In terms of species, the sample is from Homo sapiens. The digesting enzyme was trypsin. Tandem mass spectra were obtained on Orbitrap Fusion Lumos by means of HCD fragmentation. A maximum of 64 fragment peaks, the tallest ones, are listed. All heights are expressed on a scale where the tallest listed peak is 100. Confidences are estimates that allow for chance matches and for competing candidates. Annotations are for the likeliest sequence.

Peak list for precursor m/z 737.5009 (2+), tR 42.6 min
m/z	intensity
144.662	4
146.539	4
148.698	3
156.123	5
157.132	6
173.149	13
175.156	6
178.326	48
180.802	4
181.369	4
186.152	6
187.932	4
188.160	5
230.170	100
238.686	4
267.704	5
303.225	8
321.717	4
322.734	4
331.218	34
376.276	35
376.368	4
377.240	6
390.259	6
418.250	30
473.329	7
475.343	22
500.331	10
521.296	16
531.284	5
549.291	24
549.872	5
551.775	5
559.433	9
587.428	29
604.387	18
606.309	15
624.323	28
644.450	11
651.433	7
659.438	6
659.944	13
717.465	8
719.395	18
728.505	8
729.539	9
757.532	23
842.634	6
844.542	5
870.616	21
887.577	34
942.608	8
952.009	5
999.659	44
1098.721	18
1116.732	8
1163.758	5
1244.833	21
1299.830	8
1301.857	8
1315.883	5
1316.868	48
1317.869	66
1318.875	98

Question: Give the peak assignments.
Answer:
tag ion	230.170
y1	376.276
y2	475.343
b5(2+)	500.331
b6(2+)	549.872
a1	559.433
b1	587.428
y3	604.387
b2	644.450
y4	717.465
parent-H2O(2+)	728.505
a3	729.539
b3	757.532
b4	870.616
y6	887.577
b5	999.659
b6	1098.721

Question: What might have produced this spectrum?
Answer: (+229.16)-K(+229.16)GLIEVK(+229.16) [0.99]

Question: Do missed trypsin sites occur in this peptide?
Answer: Cleavage did not occur after K1; the total is 1.